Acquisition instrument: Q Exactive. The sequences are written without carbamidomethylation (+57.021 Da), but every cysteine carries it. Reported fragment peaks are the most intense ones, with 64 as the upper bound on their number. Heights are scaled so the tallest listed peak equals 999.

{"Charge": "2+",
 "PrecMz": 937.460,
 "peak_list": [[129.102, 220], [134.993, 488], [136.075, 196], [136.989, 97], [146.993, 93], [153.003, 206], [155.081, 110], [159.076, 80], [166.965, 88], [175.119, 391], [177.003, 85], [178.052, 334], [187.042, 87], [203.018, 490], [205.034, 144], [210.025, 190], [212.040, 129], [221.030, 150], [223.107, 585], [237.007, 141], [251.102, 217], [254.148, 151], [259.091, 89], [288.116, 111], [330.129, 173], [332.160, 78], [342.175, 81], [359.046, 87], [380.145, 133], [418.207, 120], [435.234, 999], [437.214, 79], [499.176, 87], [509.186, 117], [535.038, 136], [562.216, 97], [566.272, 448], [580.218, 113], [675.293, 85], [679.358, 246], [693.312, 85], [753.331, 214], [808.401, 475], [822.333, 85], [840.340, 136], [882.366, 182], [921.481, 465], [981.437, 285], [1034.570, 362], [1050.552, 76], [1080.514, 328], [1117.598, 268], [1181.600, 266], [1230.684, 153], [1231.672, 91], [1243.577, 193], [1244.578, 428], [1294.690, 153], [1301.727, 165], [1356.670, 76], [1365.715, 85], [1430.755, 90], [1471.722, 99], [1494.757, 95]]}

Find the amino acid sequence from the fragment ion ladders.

Precursor at m/z 937.460 and 2+, hence neutral mass 1872.905 Da.

y fragments, read from the C-terminus, starting with one water and one proton (19.018):
y1 175.119: +156.101 = R
y3 435.234: +260.115 = perhaps L/I + M(+15.99), or P + Y (order unknown)
y4 566.272: +131.038 = M
y5 679.358: +113.086 = L/I
y6 808.401: +129.043 = E
y7 921.481: +113.080 = L/I
y8 1034.570: +113.089 = L/I
y9 1181.600: +147.030 = M(+15.99)
y10 1294.690: +113.090 = L/I
y11 1365.715: +71.025 = A
y12 1494.757: +129.042 = E
From the last y ion up to MH+: 379.16 = unidentified residues

b ladder (N-terminus first), start = proton (1.007):
b2 251.102: +250.095 = perhaps S + Y (order unknown)
b3 380.145: +129.043 = E
b4 509.186: +129.041 = E
b5 580.218: +71.032 = A
b6 693.312: +113.094 = L/I
b7 840.340: +147.028 = M(+15.99)

Sequence with mass gaps: <250.095>EEALM(ox)LLELM<260.115>R. Mass does not tell L from I, so L stands for either.

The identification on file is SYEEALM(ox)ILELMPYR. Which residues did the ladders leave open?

250.095: SY, 250.095 by calculation
260.115: PY, 260.116 by calculation
Calculated mass 1872.900 Da; observed 1872.905 Da.

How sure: near certain
Ions assigned: y3 = 435.234 | a2 = 223.107 | y6 = 808.401 | y7 = 921.481 | y4 = 566.272 | y1 = 175.119 | y8 = 1034.570 | y9-CH4SO = 1117.598 | y9 = 1181.600 | y5 = 679.358 | b2 = 251.102 | immonium Y = 136.075 | internal-EEA = 330.129 | y11-CH4SO = 1301.727 | y10 = 1294.690 | y10-CH4SO = 1230.684 | b7 = 840.340 | b3 = 380.145 | y3-NH3 = 418.207 | b4 = 509.186 | b5 = 580.218 | b5-H2O = 562.216 | y12 = 1494.757 | y10-CH4SO iso1 = 1231.672 | y12-CH4SO = 1430.755 | internal-EE = 259.091 | b7-H2O = 822.333 | b6 = 693.312 | y11 = 1365.715 | b6-H2O = 675.293 | internal-ALM(ox) = 332.160